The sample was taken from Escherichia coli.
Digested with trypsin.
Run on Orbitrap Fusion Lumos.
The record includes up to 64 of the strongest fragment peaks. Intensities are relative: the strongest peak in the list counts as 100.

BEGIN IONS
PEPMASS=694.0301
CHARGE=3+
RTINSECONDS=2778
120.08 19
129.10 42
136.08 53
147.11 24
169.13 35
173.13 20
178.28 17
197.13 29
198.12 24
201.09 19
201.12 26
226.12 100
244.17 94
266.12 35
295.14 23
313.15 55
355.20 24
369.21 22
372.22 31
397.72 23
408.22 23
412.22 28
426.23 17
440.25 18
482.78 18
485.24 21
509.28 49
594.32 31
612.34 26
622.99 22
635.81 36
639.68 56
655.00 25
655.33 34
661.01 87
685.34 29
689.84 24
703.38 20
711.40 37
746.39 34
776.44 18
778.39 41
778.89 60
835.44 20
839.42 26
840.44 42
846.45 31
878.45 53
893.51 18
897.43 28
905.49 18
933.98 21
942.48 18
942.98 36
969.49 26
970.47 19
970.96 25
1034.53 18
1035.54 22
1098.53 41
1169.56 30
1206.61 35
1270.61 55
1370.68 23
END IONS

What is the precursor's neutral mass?
Multiplying (m/z − 1.00728) by 3 gives a neutral mass of 2079.068 Da.

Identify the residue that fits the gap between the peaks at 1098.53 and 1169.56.
Gap: 71.03 | Match: alanine (A) | Residue mass: 71.04

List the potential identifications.
VPQSISVVTAEEM[Oxidation]ALHQPK - confident, 99%

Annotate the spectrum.
y1-H2O 129.10, y1 147.11, a2 169.13, internal-SI-CO 173.13, b2 197.13, internal-PQ-CO 198.12, internal-AE 201.09, internal-SI 201.12, internal-PQ 226.12, y2 244.17, internal-HQ 266.12, internal-PQS-H2O 295.14, internal-PQS 313.15, y3-NH3 355.20, y3 372.22, b4 412.22, internal-PQSI 426.23, y8²⁺ 485.24, y4 509.28, b6-H2O 594.32, b6 612.34, y11²⁺ 635.81, y18³⁺ 661.01, y12²⁺ 685.34, b7 711.40, y14-CH4SO²⁺ 746.39, y7-CH4SO 776.44, y14²⁺ 778.39, y14²⁺ 13C 778.89, y7 840.44, y16-CH4SO²⁺ 846.45, y16²⁺ 878.45, b9-H2O 893.51, y8-CH4SO 905.49, y17-NH3²⁺ 933.98, y17²⁺ 942.48, y17²⁺ 13C 942.98, y8 969.49, y9-CH4SO 1034.53, y9-CH4SO 13C 1035.54, y9 1098.53, y10 1169.56, y11-CH4SO 1206.61, y11 1270.61